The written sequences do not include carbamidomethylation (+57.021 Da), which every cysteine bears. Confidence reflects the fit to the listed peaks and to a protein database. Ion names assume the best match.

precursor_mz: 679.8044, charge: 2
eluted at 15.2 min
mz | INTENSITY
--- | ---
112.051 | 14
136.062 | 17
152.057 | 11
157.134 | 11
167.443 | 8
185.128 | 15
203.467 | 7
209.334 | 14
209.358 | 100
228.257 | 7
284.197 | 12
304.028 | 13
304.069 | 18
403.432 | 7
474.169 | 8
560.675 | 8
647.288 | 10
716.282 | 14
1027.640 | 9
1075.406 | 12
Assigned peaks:
474.17 y4
716.28 y7
1075.41 y10
185.13 b2
284.20 b3
157.13 a2
Peptide: ALVTEEGANGHNM(ox)
Assignment confidence: 90%
PTMs: oxidation on M13 | Explained intensity: 23% | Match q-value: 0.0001 | Source protein: C3H1-type domain-containing protein (TGME49_212220, A0A125YVV8) | Position in protein: 969-981 | Protein's organism: Toxoplasma gondii | Observed mass: 1357.594 Da | Order not shown by the fragments: A1-L2, T4-E6, G7-N9, G10-M13

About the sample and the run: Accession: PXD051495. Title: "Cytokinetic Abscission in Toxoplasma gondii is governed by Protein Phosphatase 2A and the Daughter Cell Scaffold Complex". The specimen is from Toxoplasma gondii. Protein digestion was performed with trypsin. Mass spectrometer: Q Exactive HF.